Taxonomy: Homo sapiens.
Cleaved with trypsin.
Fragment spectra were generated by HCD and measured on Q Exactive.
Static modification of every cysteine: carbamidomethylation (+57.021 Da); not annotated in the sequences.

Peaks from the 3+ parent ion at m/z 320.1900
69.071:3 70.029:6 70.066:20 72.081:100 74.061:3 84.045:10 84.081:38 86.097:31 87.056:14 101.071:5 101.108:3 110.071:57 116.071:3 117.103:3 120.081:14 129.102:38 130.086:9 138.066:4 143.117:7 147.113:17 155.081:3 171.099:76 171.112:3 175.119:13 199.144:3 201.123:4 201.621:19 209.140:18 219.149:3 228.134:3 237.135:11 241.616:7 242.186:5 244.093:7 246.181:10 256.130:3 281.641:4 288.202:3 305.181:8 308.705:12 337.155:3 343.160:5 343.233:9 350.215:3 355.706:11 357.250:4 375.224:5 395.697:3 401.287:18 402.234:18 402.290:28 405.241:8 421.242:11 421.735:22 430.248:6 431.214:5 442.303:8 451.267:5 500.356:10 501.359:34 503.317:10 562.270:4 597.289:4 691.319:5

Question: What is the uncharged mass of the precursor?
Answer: Using (m/z − 1.00728) × 3, the mass is 957.548 Da.

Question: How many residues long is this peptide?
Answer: It contains 8 residues.

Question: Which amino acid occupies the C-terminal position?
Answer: Lysine [K].

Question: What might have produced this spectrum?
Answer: VQDIKEVK
Probability: 0.99

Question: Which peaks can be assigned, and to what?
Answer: 72.081 is immonium V | 74.061 is y(1)^2 | 84.045 is immonium E-H2O | 84.081 is immonium K-NH3 | 86.097 is immonium L/I | 101.071 is immonium Q | 101.108 is immonium K | 129.102 is y(1)-H2O | 130.086 is y(1)-NH3 | 147.113 is y(1) | 228.134 is b(2) | 246.181 is y(2) | 308.705 is y(5)^2 | 343.160 is b(3) | 375.224 is y(3) | 421.242 is y(7)-H2O^2 | 421.735 is y(7)-NH3^2 | 430.248 is y(7)^2 | 503.317 is y(4)

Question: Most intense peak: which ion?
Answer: m/z 72.081 is immonium V: the immonium ion of valine.

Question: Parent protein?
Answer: Probable ribosome biogenesis protein RLP24 (RSL24D1, Q9UHA3), residues 121 to 128.

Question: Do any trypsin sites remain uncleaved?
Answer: missed=1; after K5.

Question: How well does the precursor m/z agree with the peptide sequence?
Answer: The expected m/z is 320.1904, making the error -1.4 ppm.